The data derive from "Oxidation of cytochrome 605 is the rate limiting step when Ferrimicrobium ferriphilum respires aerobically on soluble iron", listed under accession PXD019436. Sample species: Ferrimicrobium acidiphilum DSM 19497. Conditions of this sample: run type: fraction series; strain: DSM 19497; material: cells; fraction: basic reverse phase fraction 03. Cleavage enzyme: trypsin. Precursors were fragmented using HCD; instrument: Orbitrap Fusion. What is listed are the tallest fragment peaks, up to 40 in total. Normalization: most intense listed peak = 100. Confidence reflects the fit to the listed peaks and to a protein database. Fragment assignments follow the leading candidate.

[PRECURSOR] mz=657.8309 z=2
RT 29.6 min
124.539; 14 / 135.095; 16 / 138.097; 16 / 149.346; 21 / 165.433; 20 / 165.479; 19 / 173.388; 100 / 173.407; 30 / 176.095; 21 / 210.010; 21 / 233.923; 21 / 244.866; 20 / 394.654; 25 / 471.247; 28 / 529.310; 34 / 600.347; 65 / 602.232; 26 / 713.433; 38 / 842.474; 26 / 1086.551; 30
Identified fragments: 529.310 y5+ | 600.347 y6+ +A | 713.433 y7+ +I | 842.474 y8+ +E | 1086.551 y10+ +DE | 602.232 b5+
Candidate peptides:
  LDDEEIASVRPA: fairly confident, 90%
Modifications: none; Monoisotopic mass: 1313.6463 Da; Mass error: +0.7 ppm; Share of listed intensity explained: 37%; Bonds covered: 5 of 11; Protein: assimilatory sulfite reductase (ferredoxin) (cysI, A0A0D8FR12); Cleavage: one end was not made by the enzyme; Order not fixed by the main ion series: L1-D2, D3-E4, S8-A12